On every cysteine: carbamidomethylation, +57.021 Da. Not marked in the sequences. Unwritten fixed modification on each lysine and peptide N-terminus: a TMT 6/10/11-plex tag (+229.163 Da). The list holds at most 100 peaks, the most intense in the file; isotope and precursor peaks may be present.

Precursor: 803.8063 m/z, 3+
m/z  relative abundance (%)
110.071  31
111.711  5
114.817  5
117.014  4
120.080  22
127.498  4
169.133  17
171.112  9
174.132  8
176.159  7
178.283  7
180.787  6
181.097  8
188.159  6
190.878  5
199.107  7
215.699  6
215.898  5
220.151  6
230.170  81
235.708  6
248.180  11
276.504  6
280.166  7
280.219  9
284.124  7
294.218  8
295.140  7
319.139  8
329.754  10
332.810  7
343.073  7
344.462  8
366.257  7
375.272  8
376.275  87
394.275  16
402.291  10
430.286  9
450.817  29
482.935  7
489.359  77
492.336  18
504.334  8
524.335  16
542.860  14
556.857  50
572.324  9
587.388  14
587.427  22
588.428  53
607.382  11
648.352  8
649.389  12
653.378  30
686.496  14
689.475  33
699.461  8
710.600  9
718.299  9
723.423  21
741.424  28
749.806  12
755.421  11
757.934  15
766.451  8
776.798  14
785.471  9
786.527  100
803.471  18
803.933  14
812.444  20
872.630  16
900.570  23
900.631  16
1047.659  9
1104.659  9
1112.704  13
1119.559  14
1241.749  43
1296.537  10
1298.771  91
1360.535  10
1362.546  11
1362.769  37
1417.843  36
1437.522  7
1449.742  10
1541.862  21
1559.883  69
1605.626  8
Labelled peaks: F immonium (120.080), cleaved tag (230.170), b1^2+ (294.218), internal GFN (319.139), y1 (376.275), b3^2+ (394.275), b4^2+ (450.817), y2 (489.359), b5^2+ (524.335), b1 (587.427), y3 (588.428), b7^2+ (653.378), b2 (686.496), y4 (689.475), b9^2+ (755.421), y5 (786.527), b10^2+ (812.444), a4 (872.630), y6 (900.570), b4 (900.631), b5 (1047.659), y8 (1104.659), b6-CH4SO (1112.704), b7-CH4SO (1241.749), b8-CH4SO (1298.771), b8 (1362.769), b10-CH4SO (1559.883)
Top hit: KVTLM[Oxidation]EEGFNPTVIK (0.99)
Mods: oxidation on M5
Molecular formula: C101[13C]12H188N21[15N]3O30S
Theoretical neutral mass: 2408.3958 Da
Error: +0.5 ppm
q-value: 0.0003
From protein: Long-chain fatty acid transport protein 2 (Slc27a2, O35488)
Location: 575-589
Species: Mus musculus
Precursor neutral mass: 2408.397 Da
Order taken from the database: none

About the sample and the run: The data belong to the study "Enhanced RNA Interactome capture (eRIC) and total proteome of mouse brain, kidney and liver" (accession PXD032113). Sample source (organism): Mus musculus. Sample details: strain: C57BL/6J; genotype: wild type. The proteins underwent trypsin digestion. MS instrument: Orbitrap Fusion Lumos.